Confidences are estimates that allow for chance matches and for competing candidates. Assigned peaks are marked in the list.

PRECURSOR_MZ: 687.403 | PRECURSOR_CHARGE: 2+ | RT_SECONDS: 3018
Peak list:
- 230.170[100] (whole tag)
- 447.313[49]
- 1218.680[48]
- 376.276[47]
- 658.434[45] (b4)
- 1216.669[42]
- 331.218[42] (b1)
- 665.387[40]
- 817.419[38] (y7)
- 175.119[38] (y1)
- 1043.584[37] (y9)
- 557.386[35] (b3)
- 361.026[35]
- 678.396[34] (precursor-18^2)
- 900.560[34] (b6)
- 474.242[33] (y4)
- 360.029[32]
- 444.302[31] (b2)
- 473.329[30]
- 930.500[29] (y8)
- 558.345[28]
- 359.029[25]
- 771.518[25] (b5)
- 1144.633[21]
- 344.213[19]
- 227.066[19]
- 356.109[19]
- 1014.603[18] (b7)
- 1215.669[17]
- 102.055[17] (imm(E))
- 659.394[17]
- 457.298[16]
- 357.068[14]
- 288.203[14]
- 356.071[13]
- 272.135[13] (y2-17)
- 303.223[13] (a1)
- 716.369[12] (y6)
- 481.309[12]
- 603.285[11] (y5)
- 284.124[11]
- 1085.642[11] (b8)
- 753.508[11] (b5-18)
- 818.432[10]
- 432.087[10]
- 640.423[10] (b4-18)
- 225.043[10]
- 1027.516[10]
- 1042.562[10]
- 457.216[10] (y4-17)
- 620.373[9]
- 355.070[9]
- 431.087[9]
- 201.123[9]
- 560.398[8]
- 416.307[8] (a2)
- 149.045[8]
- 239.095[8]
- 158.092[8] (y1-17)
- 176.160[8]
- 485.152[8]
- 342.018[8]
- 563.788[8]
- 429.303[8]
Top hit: (tmt)-TLLTIENANR
Match confidence: 99%
PTMs: a TMT 6/10/11-plex tag on the N-terminus; Calculated mass: 1372.7877 Da; Intensity explained: 48%; Protein's organism: Mus musculus; Neutral mass: 1372.791 Da; Residues whose order the peaks leave open: none

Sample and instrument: Sample source (organism): Mus musculus. Conditions of this sample: strain: C57BL/6J; material: quadriceps muscle; extract: TiO2 phosphopeptide enrichment (acetyl-lysine flow-through); sex: male; mixed groups: young, aged, aged + Corylin, pooled reference. The proteins underwent trypsin digestion. Spectra were acquired on Orbitrap Fusion Lumos.